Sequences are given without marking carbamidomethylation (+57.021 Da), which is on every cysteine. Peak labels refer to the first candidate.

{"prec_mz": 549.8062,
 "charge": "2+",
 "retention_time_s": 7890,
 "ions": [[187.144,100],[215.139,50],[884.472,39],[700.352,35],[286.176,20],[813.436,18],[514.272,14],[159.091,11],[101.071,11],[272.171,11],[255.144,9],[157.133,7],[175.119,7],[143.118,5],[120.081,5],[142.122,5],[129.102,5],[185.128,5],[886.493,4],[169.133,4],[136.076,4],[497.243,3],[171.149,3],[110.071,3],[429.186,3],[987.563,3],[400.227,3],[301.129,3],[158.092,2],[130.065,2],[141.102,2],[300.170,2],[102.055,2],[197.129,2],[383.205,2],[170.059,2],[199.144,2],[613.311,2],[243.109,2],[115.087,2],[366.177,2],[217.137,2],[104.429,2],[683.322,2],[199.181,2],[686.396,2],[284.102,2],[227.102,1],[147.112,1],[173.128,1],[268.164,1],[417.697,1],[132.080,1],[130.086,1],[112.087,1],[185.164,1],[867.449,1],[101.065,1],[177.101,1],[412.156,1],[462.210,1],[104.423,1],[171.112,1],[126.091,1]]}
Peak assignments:
  175.119 y1
  272.171 y2
  400.227 y3
  514.272 y4
  700.352 y5
  813.436 y6
  884.472 y7
  215.139 b2
  286.176 b3
  158.092 y1-NH3
  255.144 y2-NH3
  383.205 y3-NH3
  497.243 y4-NH3
  683.322 y5-NH3
  867.449 y7-NH3
  197.129 b2-H2O
  268.164 b3-H2O
  187.144 a2
  157.133 int(LA-CO)
  185.128 int(LA)
  243.109 int(NQ)
  300.170 int(LW)
  301.129 int(WN)
  429.186 int(WNQ)
  101.071 imm(Q)
  112.087 imm(R-NH3)
  159.091 imm(W)
Best match: TLALWNQPR
Confidence: confident
Mods: none | Elemental formula: C50H79N15O13 | Calculated monoisotopic mass: 1097.5982 Da | Precursor error: -0.3 ppm | Matched intensity: 81% | Backbone bonds with an ion: 7 of 8 | Protein: N-acetyltransferase YedL (L490_0141, A0ABR4RLJ6) | Organism: Bordetella bronchiseptica | Precursor neutral mass: 1097.598 Da

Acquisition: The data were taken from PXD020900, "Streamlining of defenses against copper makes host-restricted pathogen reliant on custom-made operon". This sample is of Bordetella bronchiseptica origin. The study examines how Bordetella species cope with copper excess. Bacteria grown in Stainer-Scholte medium with or without 2 mM CuSO4 were analysed by shotgun proteomics of soluble and insoluble fractions to find copper-induced proteins. French press lysis; ultracentrifugation into soluble and insoluble fractions; short SDS-PAGE stacking, one gel slice per sample, in-gel trypsin digestion; nanoLC C18 500 mm, 170 min gradient; Q Exactive HCD top-15 DDA. Sample conditions: material: cells; medium: Stainer-Scholte medium. Protease for the digest: trypsin. Acquired on Q Exactive.